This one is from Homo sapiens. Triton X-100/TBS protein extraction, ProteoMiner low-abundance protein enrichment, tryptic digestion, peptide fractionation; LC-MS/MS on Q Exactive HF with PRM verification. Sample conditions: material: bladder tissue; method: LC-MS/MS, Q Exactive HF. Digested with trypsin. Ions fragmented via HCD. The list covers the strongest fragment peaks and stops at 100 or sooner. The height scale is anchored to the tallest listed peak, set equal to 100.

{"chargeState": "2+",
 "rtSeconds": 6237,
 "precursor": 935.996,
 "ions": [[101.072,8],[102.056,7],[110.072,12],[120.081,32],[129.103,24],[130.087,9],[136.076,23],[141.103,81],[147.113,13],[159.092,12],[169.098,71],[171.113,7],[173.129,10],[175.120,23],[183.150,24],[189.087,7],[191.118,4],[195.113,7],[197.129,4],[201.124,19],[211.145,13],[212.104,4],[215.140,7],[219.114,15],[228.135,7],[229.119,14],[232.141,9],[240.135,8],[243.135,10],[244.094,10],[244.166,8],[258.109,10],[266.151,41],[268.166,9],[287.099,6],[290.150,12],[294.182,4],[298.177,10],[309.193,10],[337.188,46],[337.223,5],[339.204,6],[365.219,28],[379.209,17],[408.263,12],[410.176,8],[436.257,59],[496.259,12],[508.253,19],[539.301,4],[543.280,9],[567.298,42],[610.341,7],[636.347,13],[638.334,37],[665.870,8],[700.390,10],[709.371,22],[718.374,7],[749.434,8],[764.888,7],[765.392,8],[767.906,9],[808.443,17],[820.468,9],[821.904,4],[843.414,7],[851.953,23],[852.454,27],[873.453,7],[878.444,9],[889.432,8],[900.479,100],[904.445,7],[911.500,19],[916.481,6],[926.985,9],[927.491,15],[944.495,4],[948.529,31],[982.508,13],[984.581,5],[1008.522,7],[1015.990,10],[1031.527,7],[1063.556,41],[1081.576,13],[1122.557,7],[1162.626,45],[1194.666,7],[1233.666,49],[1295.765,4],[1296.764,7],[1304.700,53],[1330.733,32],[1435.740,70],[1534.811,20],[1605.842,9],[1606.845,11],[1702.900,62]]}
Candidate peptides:
1) APPAVMAAVDQALKEFGR (confident, 99%)
Modified residues: none
Theoretical neutral mass: 1869.9771 Da
Explained intensity: 70%
Bond coverage: 17 of 17
Protein's organism: Homo sapiens
Neutral mass: 1869.977 Da
Annotated peaks: 101.072 -> immonium Q, 102.056 -> immonium E, 120.081 -> immonium F, 141.103 -> a2, 169.098 -> b2, 171.113 -> int AV, 175.120 -> y1, 195.113 -> int PP, 232.141 -> y2, 244.094 -> int DQ, 266.151 -> b3, 268.166 -> int PAV, 309.193 -> a4, 337.188 -> b4, 365.219 -> int PPAV, 379.209 -> y3, 408.263 -> a5, 436.257 -> b5, 496.259 -> int PPAVM, 508.253 -> y4, 539.301 -> a6, 567.298 -> b6, 610.341 -> a7, 636.347 -> y5, 638.334 -> b7, 709.371 -> b8, 718.374 -> y13++, 749.434 -> y6, 767.906 -> y14++, 808.443 -> b9, 820.468 -> y7, 851.953 -> y16++, 852.454 -> y16++ isotope, 900.479 -> y17++, 926.985 -> parent-H2O++, 927.491 -> parent-NH3++, 948.529 -> y8, 1063.556 -> y9, 1122.557 -> b12, 1162.626 -> y10, 1233.666 -> y11, 1304.700 -> y12, 1435.740 -> y13, 1534.811 -> y14, 1605.842 -> y15, 1606.845 -> y15 isotope, 1702.900 -> y16